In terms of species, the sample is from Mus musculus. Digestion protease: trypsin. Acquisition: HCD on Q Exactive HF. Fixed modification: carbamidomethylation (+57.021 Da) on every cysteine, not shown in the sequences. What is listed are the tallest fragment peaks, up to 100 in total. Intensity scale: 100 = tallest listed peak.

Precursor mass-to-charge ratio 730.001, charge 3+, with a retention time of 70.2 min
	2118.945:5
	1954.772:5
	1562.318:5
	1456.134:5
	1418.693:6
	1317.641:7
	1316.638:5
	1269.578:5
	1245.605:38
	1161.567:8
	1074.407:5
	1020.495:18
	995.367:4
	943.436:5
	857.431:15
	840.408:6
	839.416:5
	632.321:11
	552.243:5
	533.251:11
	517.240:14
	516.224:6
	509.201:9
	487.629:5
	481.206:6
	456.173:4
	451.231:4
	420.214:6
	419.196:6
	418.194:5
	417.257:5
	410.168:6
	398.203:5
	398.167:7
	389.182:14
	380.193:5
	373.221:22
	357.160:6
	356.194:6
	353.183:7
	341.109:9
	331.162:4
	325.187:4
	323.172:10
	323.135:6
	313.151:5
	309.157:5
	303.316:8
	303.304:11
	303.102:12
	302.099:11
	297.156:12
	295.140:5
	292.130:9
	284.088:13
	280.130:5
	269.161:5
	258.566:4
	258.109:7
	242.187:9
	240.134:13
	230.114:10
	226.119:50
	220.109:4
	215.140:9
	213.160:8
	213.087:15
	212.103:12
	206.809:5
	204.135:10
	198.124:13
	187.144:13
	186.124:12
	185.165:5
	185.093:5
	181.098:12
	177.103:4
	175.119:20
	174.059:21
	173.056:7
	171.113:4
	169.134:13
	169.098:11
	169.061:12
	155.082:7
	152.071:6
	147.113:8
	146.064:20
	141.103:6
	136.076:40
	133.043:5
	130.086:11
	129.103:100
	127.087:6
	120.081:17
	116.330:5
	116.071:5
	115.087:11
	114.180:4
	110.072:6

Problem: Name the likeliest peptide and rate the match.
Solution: [+42.0106]-MEGDGPAATAPQYQPVCPTR - 99%

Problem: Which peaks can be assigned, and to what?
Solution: 226.119 GPA internal; 136.076 immonium Y; 1245.605 y10; 373.221 y3; 174.059 b1; 146.064 a1; 175.119 y1; 1020.495 y8; 857.431 y7; 389.182 PQY internal; 517.240 PQYQ internal; 240.134 PAA internal; 284.088 EGD-H2O internal; 303.102 b2; 297.156 APQ internal; 302.099 EGD internal; 533.251 y4; 632.321 y5; 1317.641 y11 isotope; 357.160 PVC internal; 516.224 y4-NH3; 840.408 y7-NH3; 356.194 y3-NH3; 420.214 y7-H2O 2+; 133.043 immonium C(cam); 1316.638 y11; 839.416 y7-H2O; 398.203 TAPQ internal; 325.187 QPV internal

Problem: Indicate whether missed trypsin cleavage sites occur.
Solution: None were missed.

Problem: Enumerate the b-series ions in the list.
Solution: b1 and b2.